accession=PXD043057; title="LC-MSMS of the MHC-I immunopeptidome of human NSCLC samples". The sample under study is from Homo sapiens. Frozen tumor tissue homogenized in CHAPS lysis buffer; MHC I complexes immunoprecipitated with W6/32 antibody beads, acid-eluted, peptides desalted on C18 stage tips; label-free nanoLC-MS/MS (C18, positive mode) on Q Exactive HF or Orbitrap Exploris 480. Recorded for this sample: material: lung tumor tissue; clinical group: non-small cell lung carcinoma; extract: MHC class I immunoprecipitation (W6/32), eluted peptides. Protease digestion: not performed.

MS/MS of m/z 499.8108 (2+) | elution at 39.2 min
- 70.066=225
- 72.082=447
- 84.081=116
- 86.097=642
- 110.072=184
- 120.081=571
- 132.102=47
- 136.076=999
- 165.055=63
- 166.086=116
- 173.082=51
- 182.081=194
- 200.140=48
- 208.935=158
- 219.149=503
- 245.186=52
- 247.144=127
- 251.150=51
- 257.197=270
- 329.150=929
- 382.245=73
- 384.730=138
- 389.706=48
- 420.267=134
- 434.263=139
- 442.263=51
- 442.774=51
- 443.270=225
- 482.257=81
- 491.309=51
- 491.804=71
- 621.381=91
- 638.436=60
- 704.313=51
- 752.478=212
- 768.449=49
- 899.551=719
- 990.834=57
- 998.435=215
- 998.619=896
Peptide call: VFNKKHLL
Est. probability: 99%
Modifications: none
Molecular formula: C48H79N13O10
Calculated monoisotopic mass: 997.6073 Da
Precursor mass error: -0.2 ppm
Bond coverage: 6 of 7
Protein match: Zinc finger protein 264 (ZNF264, O43296)
Protein positions: 211-218
Protein's organism: Homo sapiens
Precursor neutral mass: 997.607 Da
Residues the ladder does not order: none
Fragment matches:
* 998.619 = prec+
* 899.551 = y7+
* 86.097 = L/I immonium
* 120.081 = F immonium
* 219.149 = a2+
* 72.082 = V immonium
* 257.197 = internal KK
* 752.478 = y6+
* 110.072 = H immonium
* 434.263 = b7++
* 247.144 = b2+
* 84.081 = K-NH3 immonium
* 382.245 = y3+
* 638.436 = y5+
* 245.186 = y2+
* 251.150 = internal HL
* 132.102 = y1+